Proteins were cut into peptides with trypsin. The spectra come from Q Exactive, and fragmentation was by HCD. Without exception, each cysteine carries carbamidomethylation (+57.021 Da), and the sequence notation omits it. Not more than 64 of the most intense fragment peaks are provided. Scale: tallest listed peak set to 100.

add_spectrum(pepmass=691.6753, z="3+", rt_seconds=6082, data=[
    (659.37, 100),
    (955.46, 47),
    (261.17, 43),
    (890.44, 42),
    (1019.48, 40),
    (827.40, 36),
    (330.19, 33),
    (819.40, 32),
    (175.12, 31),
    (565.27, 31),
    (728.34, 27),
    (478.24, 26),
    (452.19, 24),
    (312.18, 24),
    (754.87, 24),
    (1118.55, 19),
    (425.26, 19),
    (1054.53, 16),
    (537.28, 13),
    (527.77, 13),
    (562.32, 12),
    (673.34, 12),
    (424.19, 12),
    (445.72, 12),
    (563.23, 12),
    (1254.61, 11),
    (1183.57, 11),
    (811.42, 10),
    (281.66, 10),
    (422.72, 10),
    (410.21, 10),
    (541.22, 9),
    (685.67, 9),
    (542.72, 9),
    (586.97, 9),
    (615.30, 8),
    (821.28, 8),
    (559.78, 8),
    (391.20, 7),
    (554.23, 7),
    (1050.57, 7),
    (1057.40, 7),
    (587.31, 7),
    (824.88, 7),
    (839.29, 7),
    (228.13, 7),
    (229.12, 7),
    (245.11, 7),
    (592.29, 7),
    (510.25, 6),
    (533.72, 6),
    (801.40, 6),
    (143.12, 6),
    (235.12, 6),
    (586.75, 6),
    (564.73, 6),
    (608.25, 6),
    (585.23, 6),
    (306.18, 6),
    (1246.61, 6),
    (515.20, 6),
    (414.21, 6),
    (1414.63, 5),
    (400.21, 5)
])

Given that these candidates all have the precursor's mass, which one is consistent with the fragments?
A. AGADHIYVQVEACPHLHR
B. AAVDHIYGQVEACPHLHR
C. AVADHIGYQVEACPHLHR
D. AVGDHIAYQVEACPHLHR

A. Matched b and y ions by option: 33 for A, 27 for B, 27 for C and 28 for D.

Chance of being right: 99%
Matched peaks:
y1	175.12
y2	312.18
y3	425.26
y4	562.32
y4²⁺	281.66
y5	659.37
y5²⁺	330.19
y6	819.40
y6²⁺	410.21
y7	890.44
y7²⁺	445.72
y8	1019.48
y8²⁺	510.25
y9	1118.55
y9²⁺	559.78
y10	1246.61
y11²⁺	673.34
y12²⁺	754.87
y13²⁺	811.42
b5	452.19
b6	565.27
b7	728.34
b8	827.40
b8²⁺	414.21
b9	955.46
b9²⁺	478.24
b10	1054.53
b10²⁺	527.77
b11	1183.57
b11²⁺	592.29
b12	1254.61
b13	1414.63
b15²⁺	824.88
y10-NH3²⁺	615.30
a5	424.19
a6	537.28
prec-H2O³⁺	685.67
int. VQ	228.13
int. VE	229.12
int. PH	235.12
int. YVQ	391.20